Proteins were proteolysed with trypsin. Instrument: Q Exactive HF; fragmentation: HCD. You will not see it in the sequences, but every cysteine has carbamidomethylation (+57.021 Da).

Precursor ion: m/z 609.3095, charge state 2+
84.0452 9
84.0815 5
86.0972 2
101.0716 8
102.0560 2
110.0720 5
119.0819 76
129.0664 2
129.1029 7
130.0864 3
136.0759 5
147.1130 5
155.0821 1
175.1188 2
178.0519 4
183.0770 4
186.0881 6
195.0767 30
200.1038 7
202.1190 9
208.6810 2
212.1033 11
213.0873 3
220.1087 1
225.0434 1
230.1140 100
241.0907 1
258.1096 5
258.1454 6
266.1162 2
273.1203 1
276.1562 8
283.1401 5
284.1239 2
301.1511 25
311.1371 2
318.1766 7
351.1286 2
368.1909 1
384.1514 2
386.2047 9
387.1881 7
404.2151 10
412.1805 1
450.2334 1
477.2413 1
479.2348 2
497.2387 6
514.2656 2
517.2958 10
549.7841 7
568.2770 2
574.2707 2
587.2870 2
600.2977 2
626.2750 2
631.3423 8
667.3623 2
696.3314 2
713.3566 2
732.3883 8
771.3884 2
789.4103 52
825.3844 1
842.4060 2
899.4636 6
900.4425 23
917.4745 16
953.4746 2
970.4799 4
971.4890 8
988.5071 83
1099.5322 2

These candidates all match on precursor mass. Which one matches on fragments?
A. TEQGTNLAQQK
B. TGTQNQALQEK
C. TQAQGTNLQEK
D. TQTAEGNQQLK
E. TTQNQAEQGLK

Choice C, TQAQGTNLQEK. The matched b and y ions number 1 for A, 4 for B, 11 for C, 3 for D and 1 for E.

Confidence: firm
Peaks accounted for:
* 84.0452 = imm E-H2O
* 84.0815 = imm K-NH3
* 86.0972 = imm L/I
* 101.0716 = imm Q
* 102.0560 = imm E
* 129.1029 = y1-H2O
* 130.0864 = y1-NH3
* 147.1130 = y1
* 186.0881 = internal QG
* 200.1038 = internal QA
* 202.1190 = a2
* 212.1033 = b2-H2O
* 213.0873 = b2-NH3
* 230.1140 = b2
* 258.1096 = internal QE
* 258.1454 = y2-H2O
* 273.1203 = internal GTN
* 276.1562 = y2
* 283.1401 = b3-H2O
* 284.1239 = b3-NH3
* 301.1511 = b3
* 386.2047 = y3-H2O
* 387.1881 = y3-NH3
* 404.2151 = y3
* 412.1805 = b4-NH3
* 450.2334 = y8-H2O 2+
* 517.2958 = y4
* 549.7841 = y10-H2O 2+
* 631.3423 = y5
* 732.3883 = y6
* 789.4103 = y7
* 899.4636 = y8-H2O
* 900.4425 = y8-NH3
* 917.4745 = y8
* 971.4890 = y9-NH3
* 988.5071 = y9
* 1099.5322 = y10-NH3